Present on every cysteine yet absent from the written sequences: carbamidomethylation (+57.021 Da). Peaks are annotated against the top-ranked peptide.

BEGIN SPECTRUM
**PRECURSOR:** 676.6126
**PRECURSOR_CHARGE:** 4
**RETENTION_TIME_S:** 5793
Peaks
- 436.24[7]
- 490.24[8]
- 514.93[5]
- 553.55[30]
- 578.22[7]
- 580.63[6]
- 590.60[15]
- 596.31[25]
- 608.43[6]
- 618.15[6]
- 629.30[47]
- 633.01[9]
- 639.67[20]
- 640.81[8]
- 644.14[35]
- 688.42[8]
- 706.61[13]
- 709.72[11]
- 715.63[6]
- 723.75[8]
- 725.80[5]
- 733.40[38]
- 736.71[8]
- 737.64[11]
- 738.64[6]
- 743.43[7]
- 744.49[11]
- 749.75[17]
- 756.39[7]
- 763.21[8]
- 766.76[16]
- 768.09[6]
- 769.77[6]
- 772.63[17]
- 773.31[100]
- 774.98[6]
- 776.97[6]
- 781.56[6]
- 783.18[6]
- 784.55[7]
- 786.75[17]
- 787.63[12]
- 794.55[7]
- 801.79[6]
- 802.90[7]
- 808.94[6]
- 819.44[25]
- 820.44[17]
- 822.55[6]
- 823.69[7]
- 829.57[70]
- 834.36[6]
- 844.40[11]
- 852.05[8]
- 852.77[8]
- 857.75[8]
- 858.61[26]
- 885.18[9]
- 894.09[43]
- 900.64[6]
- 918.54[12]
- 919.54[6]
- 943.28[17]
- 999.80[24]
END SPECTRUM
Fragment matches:
b15^3+	553.55
y5	578.22
b16^3+	596.31
b17^3+	629.30
y6-H2O	688.42
y19^3+ or y6	706.61
b19^3+	709.72
b20^3+	733.40
b14^2+	773.31
b21^3+	786.75
y7	819.44
y7 iso1	820.44
b15^2+	829.57
y8	918.54
y8 iso1	919.54
b17^2+	943.28
b18^2+	999.80
Likeliest peptide: DFNLPKHPEVGVPNLQVIKACQSL (99%)
PTMs: only the fixed ones | Chemical formula: C121H195N33O35S | Calculated monoisotopic mass: 2702.4214 Da | Precursor error: -0.0 ppm | Bond coverage: 8 of 23 | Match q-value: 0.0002 | Neutral mass: 2702.421 Da

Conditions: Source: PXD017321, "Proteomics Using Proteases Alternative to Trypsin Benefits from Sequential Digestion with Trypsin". Taxon: Schizosaccharomyces pombe OY26. Sample details: strain: oy26; material: whole cell lysate; extract: in-gel digest with AspN. Protein cleavage by Asp-N. The instrument was LTQ Orbitrap Elite, and the fragmentation method was CID. Expect fragment mass errors of up to 0.5 m/z.